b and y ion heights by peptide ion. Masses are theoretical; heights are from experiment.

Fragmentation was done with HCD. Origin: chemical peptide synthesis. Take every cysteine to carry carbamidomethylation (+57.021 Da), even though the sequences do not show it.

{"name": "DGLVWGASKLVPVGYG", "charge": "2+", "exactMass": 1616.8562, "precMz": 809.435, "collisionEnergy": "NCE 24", "ms2": [[286.140, 247, "b3"], [296.124, 94, "y3"], [385.208, 251, "b4"], [492.245, 999, "y5"], [563.816, 80, "b11²⁺"], [571.287, 97, "b5"], [591.314, 82, "y6"], [1027.557, 136, "b10"], [1047.583, 206, "y11"], [1126.625, 782, "b11"], [1233.663, 334, "y12"]]}

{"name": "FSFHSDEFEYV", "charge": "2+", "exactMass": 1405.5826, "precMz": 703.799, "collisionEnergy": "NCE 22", "ms2": [[118.086, 92, "y1"], [235.108, 6, "b2"], [281.150, 745, "y2"], [410.192, 35, "y3"], [425.672, 9, "b7²⁺"], [499.206, 38, "b8²⁺"], [519.235, 25, "b4"], [557.261, 13, "y4"], [563.727, 337, "b9²⁺"], [606.267, 11, "b5"], [645.259, 296, "b10²⁺"], [721.294, 21, "b6"], [850.337, 98, "b7"], [997.405, 136, "b8"], [1126.448, 999, "b9"], [1172.490, 6, "y9"], [1289.511, 124, "b10"]]}

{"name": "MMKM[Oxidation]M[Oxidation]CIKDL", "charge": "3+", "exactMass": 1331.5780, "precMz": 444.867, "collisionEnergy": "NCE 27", "ms2": [[132.102, 92, "y1"], [247.129, 93, "y2"], [263.088, 48, "b2"], [375.224, 141, "y3"], [391.183, 14, "b3"], [398.191, 12, "y6²⁺"], [471.708, 15, "y7²⁺"], [488.308, 37, "y4"], [535.756, 595, "y8²⁺"], [543.735, 11, "b8²⁺"], [601.276, 999, "y9²⁺"], [648.339, 44, "y5"], [795.374, 25, "y6"], [942.409, 73, "y7"], [958.369, 13, "b7"], [1070.504, 9, "y8"]]}

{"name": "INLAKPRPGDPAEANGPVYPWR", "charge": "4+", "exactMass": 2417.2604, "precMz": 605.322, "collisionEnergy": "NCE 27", "ms2": [[175.119, 62, "y1"], [228.134, 156, "b2"], [229.629, 180, "y3²⁺"], [311.161, 151, "y4²⁺"], [341.218, 126, "b3"], [361.198, 58, "y2"], [409.221, 581, "y6²⁺"], [410.903, 32, "b12³⁺"], [412.255, 84, "b4"], [437.732, 106, "y7²⁺"], [453.917, 19, "b13³⁺"], [458.251, 999, "y3"], [477.597, 10, "b14³⁺"], [531.806, 139, "b10²⁺"], [534.618, 186, "b16³⁺"], [540.350, 11, "b5"], [580.333, 41, "b11²⁺"], [615.851, 195, "b12²⁺"], [621.314, 920, "y4"], [678.838, 11, "y12²⁺"], [680.373, 443, "b13²⁺"], [693.357, 54, "y19³⁺"], [715.891, 375, "b14²⁺"], [720.383, 300, "y5"], [772.913, 182, "b15²⁺"], [801.423, 502, "b16²⁺"], [817.436, 324, "y6"], [874.457, 115, "y7"], [899.484, 146, "b18²⁺"], [981.016, 17, "b19²⁺"], [988.500, 39, "y8"], [1062.605, 69, "b10"]]}

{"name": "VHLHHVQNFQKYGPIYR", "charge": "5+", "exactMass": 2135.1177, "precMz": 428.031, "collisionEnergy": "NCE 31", "ms2": [[169.595, 7, "y2²⁺"], [175.119, 231, "y1"], [237.135, 238, "b2"], [274.663, 43, "y4²⁺"], [312.672, 84, "b5²⁺"], [338.182, 999, "y2"], [350.219, 91, "b3"], [362.206, 39, "b6²⁺"], [391.213, 11, "y9³⁺"], [426.235, 85, "b7²⁺"], [448.753, 37, "y7²⁺"], [451.266, 248, "y3"], [483.257, 146, "b8²⁺"], [487.278, 78, "b4"], [530.276, 90, "b13³⁺"], [548.319, 52, "y4"], [556.791, 80, "b9²⁺"], [586.317, 13, "y9²⁺"], [605.341, 117, "y5"], [620.820, 134, "b10²⁺"], [624.336, 117, "b5"], [723.405, 51, "b6"], [768.404, 130, "y6"], [851.464, 24, "b7"], [896.499, 11, "y7"], [965.506, 14, "b8"], [1112.575, 14, "b9"], [1240.633, 11, "b10"]]}

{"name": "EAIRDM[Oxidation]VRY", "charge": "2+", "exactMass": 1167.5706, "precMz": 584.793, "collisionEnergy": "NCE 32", "ms2": [[182.081, 35, "y1"], [201.087, 36, "b2"], [314.171, 8, "b3"], [338.182, 21, "y2"], [437.251, 29, "y3"], [470.272, 29, "b4"], [494.256, 72, "b8²⁺"], [520.271, 125, "y8²⁺"], [584.286, 83, "y4"], [585.299, 999, "b5"], [699.313, 31, "y5"], [732.334, 15, "b6"], [831.403, 17, "b7"]]}

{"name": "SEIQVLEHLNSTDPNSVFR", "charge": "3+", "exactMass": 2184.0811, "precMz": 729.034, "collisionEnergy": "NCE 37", "ms2": [[175.119, 113, "y1"], [217.082, 499, "b2"], [322.187, 50, "y2"], [330.166, 57, "b3"], [360.195, 36, "y6²⁺"], [421.256, 28, "y3"], [458.225, 30, "b4"], [508.288, 60, "y4"], [557.293, 17, "b5"], [622.331, 70, "y5"], [693.842, 60, "y12²⁺"], [719.383, 999, "y6"], [758.363, 18, "y13²⁺"], [814.905, 17, "y14²⁺"], [834.410, 61, "y7"], [864.439, 20, "y15²⁺"], [928.469, 9, "y16²⁺"], [935.458, 43, "y8"], [936.479, 29, "b8"], [985.010, 13, "y17²⁺"], [1022.490, 100, "y9"], [1049.532, 9, "y18²⁺"], [1049.563, 9, "b9"], [1136.533, 194, "y10"], [1249.617, 118, "y11"], [1250.638, 100, "b11"], [1386.676, 41, "y12"], [1515.719, 16, "y13"]]}

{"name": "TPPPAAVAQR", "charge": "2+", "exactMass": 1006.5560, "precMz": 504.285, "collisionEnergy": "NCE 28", "ms2": [[175.119, 7, "y1"], [199.108, 250, "b2"], [296.160, 53, "b3"], [303.178, 1, "y2"], [356.709, 102, "y7²⁺"], [374.215, 10, "y3"], [393.213, 1, "b4"], [405.235, 999, "y8²⁺"], [453.761, 382, "y9²⁺"], [464.250, 2, "b5"], [473.283, 17, "y4"], [535.287, 3, "b6"], [544.320, 20, "y5"], [615.357, 29, "y6"], [634.356, 2, "b7"], [712.410, 225, "y7"], [809.463, 788, "y8"], [833.452, 1, "b9"], [906.516, 5, "y9"]]}

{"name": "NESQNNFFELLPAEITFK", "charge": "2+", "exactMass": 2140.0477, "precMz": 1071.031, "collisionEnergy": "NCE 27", "ms2": [[147.113, 18, "y1"], [244.093, 95, "b2"], [294.181, 35, "y2"], [331.125, 27, "b3"], [395.229, 122, "y3"], [459.183, 30, "b4"], [508.313, 80, "y4"], [573.226, 46, "b5"], [637.356, 46, "y5"], [687.269, 47, "b6"], [708.393, 21, "y6"], [805.445, 999, "y7"], [834.338, 70, "b7"], [905.972, 18, "y15²⁺"], [918.529, 280, "y8"], [949.488, 25, "y16²⁺"], [981.406, 34, "b8"], [1031.614, 179, "y9"], [1110.449, 29, "b9"], [1160.656, 214, "y10"], [1223.533, 57, "b10"], [1307.725, 348, "y11"], [1336.617, 72, "b11"], [1454.793, 127, "y12"], [1568.836, 87, "y13"], [1633.749, 5, "b14"], [1682.879, 90, "y14"], [1810.937, 7, "y15"]]}

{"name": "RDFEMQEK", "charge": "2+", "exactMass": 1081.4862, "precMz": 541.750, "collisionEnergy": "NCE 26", "ms2": [[147.113, 549, "y1"], [272.135, 121, "b2"], [276.155, 333, "y2"], [340.147, 46, "b5²⁺"], [404.214, 54, "y3"], [419.204, 49, "b3"], [468.698, 56, "b7²⁺"], [535.254, 280, "y4"], [548.246, 701, "b4"], [664.297, 20, "y5"], [679.287, 654, "b5"], [807.345, 925, "b6"], [811.365, 91, "y6"], [926.392, 76, "y7"], [936.388, 999, "b7"]]}

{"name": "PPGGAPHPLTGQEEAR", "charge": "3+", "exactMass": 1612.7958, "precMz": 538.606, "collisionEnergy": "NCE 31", "ms2": [[175.119, 56, "y1"], [195.113, 30, "b2"], [246.156, 199, "y2"], [252.134, 16, "b3"], [307.656, 300, "b7²⁺"], [356.182, 81, "b8²⁺"], [375.199, 37, "y3"], [380.193, 186, "b5"], [412.724, 148, "b9²⁺"], [452.230, 17, "y8²⁺"], [463.248, 41, "b10²⁺"], [477.246, 122, "b6"], [491.759, 171, "b11²⁺"], [500.757, 756, "y9²⁺"], [504.241, 38, "y4"], [555.788, 34, "b12²⁺"], [569.286, 23, "y10²⁺"], [614.305, 661, "b7"], [617.812, 121, "y11²⁺"], [620.309, 47, "b13²⁺"], [632.300, 49, "y5"], [653.331, 27, "y12²⁺"], [681.842, 87, "y13²⁺"], [684.831, 72, "b14²⁺"], [689.321, 249, "y6"], [710.352, 402, "y14²⁺"], [711.357, 88, "b8"], [758.879, 999, "y15²⁺"], [790.369, 602, "y7"], [903.453, 142, "y8"], [1000.506, 377, "y9"], [1234.617, 27, "y11"]]}